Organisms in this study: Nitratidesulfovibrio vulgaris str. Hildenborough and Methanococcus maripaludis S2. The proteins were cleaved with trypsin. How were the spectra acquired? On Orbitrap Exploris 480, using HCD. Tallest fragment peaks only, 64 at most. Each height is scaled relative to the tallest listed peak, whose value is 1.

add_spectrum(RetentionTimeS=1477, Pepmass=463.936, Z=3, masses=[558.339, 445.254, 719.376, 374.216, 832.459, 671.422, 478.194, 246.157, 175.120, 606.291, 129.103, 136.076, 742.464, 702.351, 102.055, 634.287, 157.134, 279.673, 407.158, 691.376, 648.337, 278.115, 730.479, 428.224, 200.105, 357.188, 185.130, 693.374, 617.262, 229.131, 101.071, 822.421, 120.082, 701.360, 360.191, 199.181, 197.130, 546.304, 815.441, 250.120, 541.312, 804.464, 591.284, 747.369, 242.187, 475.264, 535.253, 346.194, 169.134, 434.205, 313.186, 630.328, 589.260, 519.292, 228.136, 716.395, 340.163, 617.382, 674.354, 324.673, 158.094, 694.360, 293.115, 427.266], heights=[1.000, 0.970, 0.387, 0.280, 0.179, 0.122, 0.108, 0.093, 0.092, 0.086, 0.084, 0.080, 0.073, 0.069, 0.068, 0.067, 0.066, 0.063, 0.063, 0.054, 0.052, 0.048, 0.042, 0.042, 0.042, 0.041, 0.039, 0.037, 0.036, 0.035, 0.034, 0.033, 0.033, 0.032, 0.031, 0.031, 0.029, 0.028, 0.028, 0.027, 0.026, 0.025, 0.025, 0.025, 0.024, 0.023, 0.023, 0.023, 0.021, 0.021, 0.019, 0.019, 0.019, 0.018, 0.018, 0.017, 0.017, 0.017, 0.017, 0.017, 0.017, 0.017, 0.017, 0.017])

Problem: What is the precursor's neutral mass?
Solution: 1388.786 Da = 3 × (m/z − 1.00728).

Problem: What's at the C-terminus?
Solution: R = arginine.

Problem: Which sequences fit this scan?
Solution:
  IKNYEAILAQAR: secure

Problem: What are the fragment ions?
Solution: immonium Q = 101.071 | immonium E = 102.055 | immonium Y = 136.076 | internal AI-CO = 157.134 | y1-NH3 = 158.094 | y1 = 175.120 | internal AI = 185.130 | internal AQ = 200.105 | y2-NH3 = 229.131 | b2 = 242.187 | y2 = 246.157 | internal NY-CO = 250.120 | internal NY = 278.115 | y5^2+ = 279.673 | internal YE = 293.115 | internal LAQ = 313.186 | b5^2+ = 324.673 | y3-NH3 = 357.188 | b6^2+ = 360.191 | y3 = 374.216 | internal NYE = 407.158 | y4-NH3 = 428.224 | y4 = 445.254 | internal NYEA = 478.194 | b4 = 519.292 | internal KNYE = 535.253 | y5-NH3 = 541.312 | y5 = 558.339 | b5-H2O = 630.328 | b5 = 648.337 | y6 = 671.422 | a6 = 691.376 | b6-H2O = 701.360 | b6-NH3 = 702.351 | b6 = 719.376 | y7 = 742.464 | a7 = 804.464 | b7 = 832.459

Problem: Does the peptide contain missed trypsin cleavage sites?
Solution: 1 altogether: after K2.

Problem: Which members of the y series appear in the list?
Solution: y1, y2, y3, y4, y5, y6 and y7.